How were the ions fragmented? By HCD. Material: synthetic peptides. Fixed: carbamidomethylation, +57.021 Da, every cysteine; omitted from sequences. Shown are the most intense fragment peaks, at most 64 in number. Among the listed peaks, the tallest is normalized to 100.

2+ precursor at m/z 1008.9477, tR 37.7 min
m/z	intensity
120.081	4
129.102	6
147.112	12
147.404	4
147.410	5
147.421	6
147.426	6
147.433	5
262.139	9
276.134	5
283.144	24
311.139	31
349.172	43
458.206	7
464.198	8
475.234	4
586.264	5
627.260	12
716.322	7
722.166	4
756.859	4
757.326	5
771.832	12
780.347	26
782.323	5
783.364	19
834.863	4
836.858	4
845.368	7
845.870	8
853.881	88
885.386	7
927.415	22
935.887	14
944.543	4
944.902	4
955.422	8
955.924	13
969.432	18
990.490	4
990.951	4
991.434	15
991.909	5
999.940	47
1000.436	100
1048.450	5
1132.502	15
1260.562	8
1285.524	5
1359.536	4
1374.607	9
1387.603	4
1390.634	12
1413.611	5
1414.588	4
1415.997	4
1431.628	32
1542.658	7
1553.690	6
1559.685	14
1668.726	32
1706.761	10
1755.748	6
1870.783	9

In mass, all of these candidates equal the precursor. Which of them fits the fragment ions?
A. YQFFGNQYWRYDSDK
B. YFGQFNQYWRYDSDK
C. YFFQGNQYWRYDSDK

C, YFFQGNQYWRYDSDK.

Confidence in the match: almost certain
Ion assignments: y(1) = 147.112, y(2) = 262.139, y(3) = 349.172, y(4) = 464.198, y(5) = 627.260, y(6) = 783.364, y(7) = 969.432, y(8) = 1132.502, y(9) = 1260.562, y(10) = 1374.607, y(11) = 1431.628, y(11)++ = 716.322, y(12) = 1559.685, y(12)++ = 780.347, y(13) = 1706.761, y(13)++ = 853.881, y(14)++ = 927.415, b(2) = 311.139, b(3) = 458.206, b(4) = 586.264, b(6) = 757.326, b(7) = 885.386, b(8) = 1048.450, b(10) = 1390.634, b(11) = 1553.690, b(12) = 1668.726, b(12)++ = 834.863, b(13) = 1755.748, b(14) = 1870.783, b(14)++ = 935.887, y(1)-H2O = 129.102, y(11)-H2O = 1413.611, y(11)-NH3 = 1414.588, y(12)-NH3 = 1542.658, y(12)-NH3++ = 771.832, y(13)-NH3++ = 845.368, a(2) = 283.144, precursor-H2O++ = 999.940, precursor-NH3++ = 1000.436, internal FQ = 276.134, imm F = 120.081, y(13)-NH3++ M+1 = 845.870